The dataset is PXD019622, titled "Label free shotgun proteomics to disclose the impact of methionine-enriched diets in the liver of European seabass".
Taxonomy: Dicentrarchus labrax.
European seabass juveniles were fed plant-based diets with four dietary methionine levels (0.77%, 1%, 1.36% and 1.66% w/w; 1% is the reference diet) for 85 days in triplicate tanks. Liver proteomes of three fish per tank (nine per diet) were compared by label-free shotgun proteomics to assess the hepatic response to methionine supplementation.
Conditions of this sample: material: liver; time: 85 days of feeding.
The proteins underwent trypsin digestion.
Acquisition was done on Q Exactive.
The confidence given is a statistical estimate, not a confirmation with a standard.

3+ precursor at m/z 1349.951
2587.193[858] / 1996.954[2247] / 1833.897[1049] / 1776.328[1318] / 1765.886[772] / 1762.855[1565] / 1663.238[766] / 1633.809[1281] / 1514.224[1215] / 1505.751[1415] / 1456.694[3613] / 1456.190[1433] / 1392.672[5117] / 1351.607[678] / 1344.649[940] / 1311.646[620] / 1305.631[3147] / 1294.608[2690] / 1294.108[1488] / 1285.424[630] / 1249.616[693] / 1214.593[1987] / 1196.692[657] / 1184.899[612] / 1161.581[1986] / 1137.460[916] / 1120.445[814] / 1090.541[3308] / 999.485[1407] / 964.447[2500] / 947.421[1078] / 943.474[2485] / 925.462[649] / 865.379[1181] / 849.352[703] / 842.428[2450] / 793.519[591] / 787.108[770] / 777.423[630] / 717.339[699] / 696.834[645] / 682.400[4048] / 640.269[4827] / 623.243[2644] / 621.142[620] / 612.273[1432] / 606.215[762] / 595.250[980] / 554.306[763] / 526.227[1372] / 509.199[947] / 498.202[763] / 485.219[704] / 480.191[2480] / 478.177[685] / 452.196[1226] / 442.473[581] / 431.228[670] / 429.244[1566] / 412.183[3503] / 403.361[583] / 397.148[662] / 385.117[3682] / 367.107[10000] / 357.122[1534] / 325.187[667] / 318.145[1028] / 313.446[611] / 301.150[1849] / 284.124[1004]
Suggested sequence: C[Pyro-carbamidomethyl]PGSLPEGQNNPQVC[Carbamidomethyl]PYGLYAEQLSGSAFTC[Carbamidomethyl]PRPANK
Estimated confidence: more likely than not
Neutral mass: 4046.831 Da
Interpreted peaks: {"284.124": "int(PEG)", "318.145": "int(PYG)", "325.187": "int(PQV)", "357.122": "a4", "367.107": "b4-H2O", "385.117": "b4", "412.183": "int(PEGQ)", "429.244": "y4", "431.228": "int(PYGL)", "478.177": "int(C[Carbamidomethyl]PYG)", "480.191": "b5-H2O", "485.219": "int(PQVC[Carbamidomethyl])", "498.202": "b5", "526.227": "int(PEGQN)", "595.250": "b6", "640.269": "int(PEGQNN)", "682.400": "y6", "696.834": "y13++", "842.428": "y7", "925.462": "y8-H2O", "943.474": "y8", "1090.541": "y9", "1120.445": "b11-NH3", "1137.460": "b11", "1161.581": "y10", "1294.108": "y23++", "1294.608": "y23++ isotope", "1305.631": "y12", "1392.672": "y13", "1456.190": "y26++", "1456.694": "y26++ isotope", "1505.751": "y14", "1633.809": "y15", "1762.855": "y16", "1833.897": "y17", "1996.954": "y18", "2587.193": "y23"}